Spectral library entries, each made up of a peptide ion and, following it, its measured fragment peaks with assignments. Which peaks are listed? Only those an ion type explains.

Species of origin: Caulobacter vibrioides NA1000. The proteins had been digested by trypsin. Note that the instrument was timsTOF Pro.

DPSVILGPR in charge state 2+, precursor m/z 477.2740
282.106 21 b3-H2O
300.118 33 b3
329.193 40 y3
381.178 12 b4-H2O
442.278 45 y4
512.275 7 b5
555.360 100 y5
654.432 69 y6
741.458 81 y7
Confidence in the match: 99%

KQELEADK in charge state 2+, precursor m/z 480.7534
239.151 26 b2-H2O
262.139 43 y2
333.176 57 y3
369.180 31 b3-NH3
444.208 40 y4-H2O
462.216 53 y4
575.304 100 y5
628.333 32 b5
704.344 71 y6
832.402 77 y7
Confidence in the match: 99%

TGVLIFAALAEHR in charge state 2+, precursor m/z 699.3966
240.134 5 b3-H2O
258.144 29 b3
312.176 12 y2
343.233 25 a4
371.230 43 b4
484.322 12 b5
512.258 34 y4
625.345 29 y5
696.382 33 y6
767.414 100 y7
914.485 86 y8
1027.571 50 y9
1140.646 28 y10
Confidence in the match: 99%

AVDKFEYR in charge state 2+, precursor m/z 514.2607
244.128 3 internal-DK
321.154 5 y2-NH3
338.181 24 y2
371.698 3 y5++
467.223 20 y3
505.755 3 p-NH3++
520.242 3 internal-DKFE
543.291 2 b5-H2O
561.305 5 b5
597.265 7 y4-NH3
614.292 72 y4
690.344 4 b6
725.361 8 y5-NH3
742.388 33 y5
840.388 7 y6-NH3
857.413 100 y6
938.472 3 y7-H2O
956.483 17 y7
1027.519 77 p
Confidence in the match: 90%